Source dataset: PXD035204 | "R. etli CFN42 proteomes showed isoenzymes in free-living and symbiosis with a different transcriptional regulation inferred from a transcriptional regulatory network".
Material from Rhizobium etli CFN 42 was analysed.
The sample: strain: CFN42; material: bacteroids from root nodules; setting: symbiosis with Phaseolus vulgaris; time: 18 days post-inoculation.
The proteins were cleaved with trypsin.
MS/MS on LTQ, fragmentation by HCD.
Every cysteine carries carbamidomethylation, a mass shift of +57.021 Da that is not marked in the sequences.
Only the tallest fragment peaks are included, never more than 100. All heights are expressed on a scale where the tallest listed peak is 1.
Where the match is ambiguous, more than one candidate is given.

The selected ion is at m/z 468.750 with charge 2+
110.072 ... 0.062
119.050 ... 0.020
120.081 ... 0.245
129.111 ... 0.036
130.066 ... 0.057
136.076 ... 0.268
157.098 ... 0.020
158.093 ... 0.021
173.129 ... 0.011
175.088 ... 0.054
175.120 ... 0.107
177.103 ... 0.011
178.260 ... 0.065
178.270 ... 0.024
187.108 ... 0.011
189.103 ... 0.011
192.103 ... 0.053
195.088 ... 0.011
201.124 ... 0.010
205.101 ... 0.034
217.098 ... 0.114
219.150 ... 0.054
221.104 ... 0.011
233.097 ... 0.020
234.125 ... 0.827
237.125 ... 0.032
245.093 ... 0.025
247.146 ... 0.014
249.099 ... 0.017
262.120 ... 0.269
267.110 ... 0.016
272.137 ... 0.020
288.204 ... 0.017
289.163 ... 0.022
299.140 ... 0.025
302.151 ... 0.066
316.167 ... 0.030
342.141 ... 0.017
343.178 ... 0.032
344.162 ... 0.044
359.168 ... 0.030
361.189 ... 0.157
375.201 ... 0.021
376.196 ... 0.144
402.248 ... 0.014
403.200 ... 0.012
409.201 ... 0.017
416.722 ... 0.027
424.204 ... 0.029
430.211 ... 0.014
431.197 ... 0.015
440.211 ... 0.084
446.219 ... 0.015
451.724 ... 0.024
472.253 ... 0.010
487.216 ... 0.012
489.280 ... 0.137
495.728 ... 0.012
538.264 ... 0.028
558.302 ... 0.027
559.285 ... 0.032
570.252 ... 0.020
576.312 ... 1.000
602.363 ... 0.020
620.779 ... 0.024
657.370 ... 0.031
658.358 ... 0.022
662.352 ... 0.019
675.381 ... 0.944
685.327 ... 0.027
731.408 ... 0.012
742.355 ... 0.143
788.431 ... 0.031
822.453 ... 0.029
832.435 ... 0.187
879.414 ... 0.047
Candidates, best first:
1) NFVSLSNR	99%
Mods: none; Chemical formula: C40H65N13O13; Calculated monoisotopic mass: 935.4825 Da; Bond coverage: 7 of 7; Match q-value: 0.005; From protein: Hypothetical conserved protein (RHE_PA00136, Q2K2M2); Location: 133-140; Taxon: Rhizobium etli; Observed mass: 935.485 Da; Specificity: one end was not made by the enzyme
Ion assignments:
175.120: y1
289.163: y2
376.196: y3
489.280: y4
576.312: y5
675.381: y6
822.453: y7
262.120: b2
361.189: b3
158.093: y1-NH3
272.137: y2-NH3
359.168: y3-NH3
472.253: y4-NH3
558.302: y5-H2O
559.285: y5-NH3
657.370: y6-H2O
658.358: y6-NH3
245.093: b2-NH3
343.178: b3-H2O
344.162: b3-NH3
430.211: b4-H2O
431.197: b4-NH3
234.125: a2
173.129: internal SL-CO
187.108: internal VS
201.124: internal SL
219.150: internal FV-CO
247.146: internal FV
120.081: imm. F